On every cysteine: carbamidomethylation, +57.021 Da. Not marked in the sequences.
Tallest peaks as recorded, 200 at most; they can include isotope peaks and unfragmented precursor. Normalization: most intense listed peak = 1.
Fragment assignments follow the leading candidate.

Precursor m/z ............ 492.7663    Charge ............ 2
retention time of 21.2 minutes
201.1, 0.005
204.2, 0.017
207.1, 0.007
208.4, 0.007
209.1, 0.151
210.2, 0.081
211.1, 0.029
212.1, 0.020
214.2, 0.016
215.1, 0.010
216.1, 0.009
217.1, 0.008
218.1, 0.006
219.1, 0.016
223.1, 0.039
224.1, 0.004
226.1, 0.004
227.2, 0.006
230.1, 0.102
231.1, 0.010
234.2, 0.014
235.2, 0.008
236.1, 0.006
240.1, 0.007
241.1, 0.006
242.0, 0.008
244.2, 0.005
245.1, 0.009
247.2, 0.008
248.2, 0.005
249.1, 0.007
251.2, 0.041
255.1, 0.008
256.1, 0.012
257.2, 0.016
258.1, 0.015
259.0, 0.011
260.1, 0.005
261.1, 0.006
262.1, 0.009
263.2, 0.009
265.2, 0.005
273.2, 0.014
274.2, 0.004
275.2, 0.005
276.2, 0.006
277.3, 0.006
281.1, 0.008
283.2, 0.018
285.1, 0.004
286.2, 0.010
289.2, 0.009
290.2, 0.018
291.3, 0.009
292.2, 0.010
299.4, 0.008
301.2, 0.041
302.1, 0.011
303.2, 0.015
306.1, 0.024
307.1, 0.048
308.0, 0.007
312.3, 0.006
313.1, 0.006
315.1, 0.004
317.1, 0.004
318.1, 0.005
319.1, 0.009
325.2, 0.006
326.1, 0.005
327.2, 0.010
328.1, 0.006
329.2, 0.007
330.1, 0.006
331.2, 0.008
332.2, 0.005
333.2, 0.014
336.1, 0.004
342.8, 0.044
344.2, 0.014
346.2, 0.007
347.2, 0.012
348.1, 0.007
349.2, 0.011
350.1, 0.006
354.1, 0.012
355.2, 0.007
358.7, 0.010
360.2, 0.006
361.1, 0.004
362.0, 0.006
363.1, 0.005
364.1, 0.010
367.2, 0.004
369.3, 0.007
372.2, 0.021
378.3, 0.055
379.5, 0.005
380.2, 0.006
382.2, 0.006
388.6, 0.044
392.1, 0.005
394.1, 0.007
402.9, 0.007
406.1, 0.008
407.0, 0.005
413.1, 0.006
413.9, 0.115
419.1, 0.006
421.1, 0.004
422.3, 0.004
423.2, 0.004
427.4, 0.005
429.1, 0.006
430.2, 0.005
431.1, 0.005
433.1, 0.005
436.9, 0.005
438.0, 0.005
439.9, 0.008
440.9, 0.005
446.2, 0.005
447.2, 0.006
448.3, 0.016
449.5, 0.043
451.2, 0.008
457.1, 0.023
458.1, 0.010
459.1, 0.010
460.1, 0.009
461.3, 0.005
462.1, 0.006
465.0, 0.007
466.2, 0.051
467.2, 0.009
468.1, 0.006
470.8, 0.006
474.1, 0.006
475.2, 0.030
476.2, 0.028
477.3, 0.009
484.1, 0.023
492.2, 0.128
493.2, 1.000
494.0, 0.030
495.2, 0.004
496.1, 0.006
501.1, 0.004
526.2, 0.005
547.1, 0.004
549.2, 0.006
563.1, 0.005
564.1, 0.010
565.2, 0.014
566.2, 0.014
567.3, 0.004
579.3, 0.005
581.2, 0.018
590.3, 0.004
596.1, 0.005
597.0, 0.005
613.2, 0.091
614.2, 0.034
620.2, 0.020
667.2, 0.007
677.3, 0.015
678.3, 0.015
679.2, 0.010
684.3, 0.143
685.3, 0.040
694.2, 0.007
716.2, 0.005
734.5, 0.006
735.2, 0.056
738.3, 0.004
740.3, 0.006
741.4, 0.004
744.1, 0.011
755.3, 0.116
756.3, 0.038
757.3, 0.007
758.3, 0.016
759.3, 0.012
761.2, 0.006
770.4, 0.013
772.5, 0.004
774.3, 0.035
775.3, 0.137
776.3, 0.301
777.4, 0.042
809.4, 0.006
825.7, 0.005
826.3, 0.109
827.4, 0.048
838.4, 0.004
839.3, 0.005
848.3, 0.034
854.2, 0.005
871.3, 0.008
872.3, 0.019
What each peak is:
| m/z | ion |
|---|---|
| 303.2 | y2 +KR |
| 466.2 | y3 +Y |
| 613.2 | y4 +F |
| 307.1 | y4++ |
| 684.3 | y5 +A |
| 342.8 | y5++ |
| 755.3 | y6 +A |
| 378.3 | y6++ |
| 826.3 | y7 +A |
| 413.9 | y7++ |
| 449.5 | y8++ +A |
| 230.1 | b3 +SAA |
| 301.2 | b4 +A |
| 372.2 | b5 +A |
| 354.1 | b5-H2O |
| 467.2 | y3 13C |
| 614.2 | y4 13C |
| 685.3 | y5 13C |
| 756.3 | y6 13C |
| 827.4 | y7 13C |
Best hit: SAAAAFYKR, probability 99%
Chemical formula: C45H69N13O12
Calculated mass: 983.5189 Da
Mass error: -0.8 ppm
Protein match: L-glutamine--4-(methylsulfanyl)-2-oxobutanoate aminotransferase (mtnE, O31665)
Position in protein: 77-85
Organism: Bacillus subtilis
Stretches of unproven order: K8-R9

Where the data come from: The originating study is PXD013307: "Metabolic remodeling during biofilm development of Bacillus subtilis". organism=Bacillus subtilis subsp. subtilis NCIB 3610 = ATCC 6051 = DSM 10. Sample details: strain: NCIB 3610; material: pellicle biofilm cells; time: 28 h. Enzyme used for proteolysis: trypsin. Fragmentation = HCD. Fragment masses are of low resolution, good to about 0.5 m/z.